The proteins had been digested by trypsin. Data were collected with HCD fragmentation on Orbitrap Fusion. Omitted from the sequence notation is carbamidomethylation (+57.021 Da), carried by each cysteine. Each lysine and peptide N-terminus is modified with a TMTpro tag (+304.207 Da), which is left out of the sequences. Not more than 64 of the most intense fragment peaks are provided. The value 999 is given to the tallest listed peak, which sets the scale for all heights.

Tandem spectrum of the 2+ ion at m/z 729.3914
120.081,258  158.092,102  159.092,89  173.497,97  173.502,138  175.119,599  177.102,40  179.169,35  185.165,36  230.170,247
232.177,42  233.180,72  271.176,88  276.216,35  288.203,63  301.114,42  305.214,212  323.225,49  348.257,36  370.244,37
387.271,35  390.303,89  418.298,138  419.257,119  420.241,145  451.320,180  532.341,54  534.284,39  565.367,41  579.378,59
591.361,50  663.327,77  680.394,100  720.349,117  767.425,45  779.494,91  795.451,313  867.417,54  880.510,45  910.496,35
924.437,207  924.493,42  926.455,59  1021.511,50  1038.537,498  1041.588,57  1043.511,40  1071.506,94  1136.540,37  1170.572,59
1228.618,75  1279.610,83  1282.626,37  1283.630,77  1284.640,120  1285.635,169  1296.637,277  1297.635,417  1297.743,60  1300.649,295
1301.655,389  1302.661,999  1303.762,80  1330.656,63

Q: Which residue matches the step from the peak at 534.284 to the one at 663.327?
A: With a residue mass of 129.043, glutamate (E) matches the gap of 129.043.

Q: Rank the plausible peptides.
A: DNEGFGFVLR
Certainty: 99%

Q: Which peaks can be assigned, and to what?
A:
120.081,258 [imm F]  158.092,102 [y1-NH3]  159.092,89 [none]  173.497,97 [none]  173.502,138 [none]  175.119,599 [y1]  177.102,40 [none]  179.169,35 [none]  185.165,36 [none]  230.170,247 [none]
232.177,42 [none]  233.180,72 [none]  271.176,88 [y2-NH3]  276.216,35 [none]  288.203,63 [y2]  301.114,42 [internal NEG]  305.214,212 [tag ion]  323.225,49 [none]  348.257,36 [none]  370.244,37 [y3-NH3]
387.271,35 [y3]  390.303,89 [none]  418.298,138 [none]  419.257,119 [none]  420.241,145 [b1]  451.320,180 [none]  532.341,54 [none]  534.284,39 [b2]  565.367,41 [none]  579.378,59 [none]
591.361,50 [y5]  663.327,77 [b3]  680.394,100 [none]  720.349,117 [b4]  767.425,45 [none]  779.494,91 [none]  795.451,313 [y7]  867.417,54 [b5]  880.510,45 [none]  910.496,35 [none]
924.437,207 [b6]  924.493,42 [y8]  926.455,59 [none]  1021.511,50 [y9-NH3]  1038.537,498 [y9]  1041.588,57 [none]  1043.511,40 [a7]  1071.506,94 [b7]  1136.540,37 [none]  1170.572,59 [b8]
1228.618,75 [none]  1279.610,83 [none]  1282.626,37 [none]  1283.630,77 [none]  1284.640,120 [none]  1285.635,169 [none]  1296.637,277 [none]  1297.635,417 [none]  1297.743,60 [none]  1300.649,295 [none]
1301.655,389 [none]  1302.661,999 [none]  1303.762,80 [none]  1330.656,63 [none]

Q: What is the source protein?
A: SH3 and multiple ankyrin repeat domains protein 2 (Shank2, Q9QX74), residues 255 to 264.

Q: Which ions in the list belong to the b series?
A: b1, b2, b3, b4, b5, b6, b7 and b8.